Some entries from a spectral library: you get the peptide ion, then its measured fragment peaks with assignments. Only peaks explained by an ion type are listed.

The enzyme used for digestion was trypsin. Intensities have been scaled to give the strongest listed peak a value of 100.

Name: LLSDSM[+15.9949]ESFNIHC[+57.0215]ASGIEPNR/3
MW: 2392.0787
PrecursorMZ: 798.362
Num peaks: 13
129.110 32 imm R
199.181 57 a2
296.189 23 b3-18
386.204 42 y3
515.249 21 y4
685.357 14 y6
772.385 49 y7
801.371 14 y14^2+
843.423 46 y8
1003.455 100 y9
1235.562 14 b11-18
1253.557 14 b11
1367.619 28 y12
Estimated confidence: 0.99